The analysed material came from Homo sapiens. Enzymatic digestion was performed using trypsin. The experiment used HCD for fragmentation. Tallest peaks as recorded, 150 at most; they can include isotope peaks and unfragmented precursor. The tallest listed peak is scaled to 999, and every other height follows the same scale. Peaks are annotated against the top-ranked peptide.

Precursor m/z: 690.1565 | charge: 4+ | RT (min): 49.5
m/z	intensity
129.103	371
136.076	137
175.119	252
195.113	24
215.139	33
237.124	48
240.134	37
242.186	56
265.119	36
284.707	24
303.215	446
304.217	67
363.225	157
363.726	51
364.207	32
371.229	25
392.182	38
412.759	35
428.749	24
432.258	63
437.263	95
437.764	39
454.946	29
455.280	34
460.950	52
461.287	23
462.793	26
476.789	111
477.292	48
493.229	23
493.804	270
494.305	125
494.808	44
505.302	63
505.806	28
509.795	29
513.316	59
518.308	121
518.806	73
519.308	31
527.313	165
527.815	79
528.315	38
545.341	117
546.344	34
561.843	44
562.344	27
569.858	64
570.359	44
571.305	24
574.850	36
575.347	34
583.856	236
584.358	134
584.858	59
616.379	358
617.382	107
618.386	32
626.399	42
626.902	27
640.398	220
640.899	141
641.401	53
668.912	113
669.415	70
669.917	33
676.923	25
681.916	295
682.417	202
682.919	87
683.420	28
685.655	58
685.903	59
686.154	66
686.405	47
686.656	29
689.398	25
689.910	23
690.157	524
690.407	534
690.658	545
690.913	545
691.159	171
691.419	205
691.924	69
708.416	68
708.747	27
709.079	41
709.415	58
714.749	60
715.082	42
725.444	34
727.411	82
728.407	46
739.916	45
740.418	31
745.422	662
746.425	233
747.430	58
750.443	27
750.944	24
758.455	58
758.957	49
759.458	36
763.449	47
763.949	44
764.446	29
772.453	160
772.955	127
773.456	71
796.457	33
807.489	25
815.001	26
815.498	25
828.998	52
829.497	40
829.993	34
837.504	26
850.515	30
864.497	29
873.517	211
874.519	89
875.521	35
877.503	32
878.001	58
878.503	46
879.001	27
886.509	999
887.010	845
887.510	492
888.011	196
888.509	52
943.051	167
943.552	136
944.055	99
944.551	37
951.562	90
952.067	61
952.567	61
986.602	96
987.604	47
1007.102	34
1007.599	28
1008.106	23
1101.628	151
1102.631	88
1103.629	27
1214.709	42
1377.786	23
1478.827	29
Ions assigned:
y1 175.12
y2 303.22
y3 432.26
y4 545.34
y5 616.38
y6 745.42
y7 873.52
y7(2+) 437.26
y8 986.60
y8(2+) 493.80
y9 1101.63
y10 1214.71
y11 1377.79
y12 1478.83
y12(2+) 739.92
y13(2+) 796.46
b6 725.44
b6(2+) 363.23
b7(2+) 412.76
b8(2+) 476.79
b9(2+) 527.31
b10(2+) 583.86
b11(2+) 640.40
b12(3+) 460.95
b13(2+) 772.45
b14(2+) 829.00
b15(2+) 886.51
b16(2+) 943.05
b17(2+) 1007.10
b18(3+) 714.75
y6-18 727.41
y6-18(2+) 364.21
y7-17(2+) 428.75
b6-17 708.42
b7-17 807.49
b9-18(2+) 518.31
b10-18(2+) 574.85
b12-18(2+) 681.92
b13-18(2+) 763.45
b15-18(2+) 877.50
b15-17(2+) 878.00
prec-18(4+) 685.66
prec-17(4+) 685.90
prec(4+) 690.16
internal TL 215.14
internal TY-28 237.12
internal LK 242.19
internal TY 265.12
internal LKE 371.23
internal YID 392.18
internal TYID 493.23
imm. Y 136.08
y2 iso1 304.22
b6(2+) iso1 363.73
y7(2+) iso1 437.76
b12(3+) iso1 461.29
b8(2+) iso1 477.29
y8(2+) iso1 494.31
y8(2+) iso2 494.81
b9-18(2+) iso1 518.81
b9-18(2+) iso2 519.31
b9(2+) iso1 527.82
b9(2+) iso2 528.32
y4 iso1 546.34
b10-18(2+) iso1 575.35
b10(2+) iso1 584.36
b10(2+) iso2 584.86
y5 iso1 617.38
y5 iso2 618.39
b11(2+) iso1 640.90
b11(2+) iso2 641.40
b12-18(2+) iso1 682.42
b12-18(2+) iso2 682.92
b12-18(2+) iso3 683.42
prec-17(4+) iso1 686.15
prec-17(4+) iso2 686.41
prec-17(4+) iso3 686.66
prec(4+) iso1 690.41
prec(4+) iso2 690.66
prec(4+) iso3 690.91
b6-17 iso1 709.42
b18(3+) iso1 715.08
y12(2+) iso1 740.42
y6 iso1 746.43
y6 iso2 747.43
b13-18(2+) iso1 763.95
b13-18(2+) iso2 764.45
b13(2+) iso1 772.96
b13(2+) iso2 773.46
b14(2+) iso1 829.50
b14(2+) iso2 829.99
y7 iso1 874.52
y7 iso2 875.52
b15-17(2+) iso1 878.50
b15-17(2+) iso2 879.00
b15(2+) iso1 887.01
b15(2+) iso2 887.51
b15(2+) iso3 888.01
b16(2+) iso1 943.55
b16(2+) iso2 944.06
b16(2+) iso3 944.55
y8 iso1 987.60
b17(2+) iso1 1007.60
b17(2+) iso2 1008.11
y9 iso1 1102.63
y9 iso2 1103.63
Interpretation: RRAVIEVQTLITYIDLKEALEKR
Confidence: 99%
Modifications: none; Elemental formula: C123H213N35O36; Mass error: +2.0 ppm; Intensity explained: 85%; Backbone bonds with an ion: 17 of 22; Organism: Homo sapiens; Neutral mass: 2756.597 Da; Order not shown by the fragments: R1-E6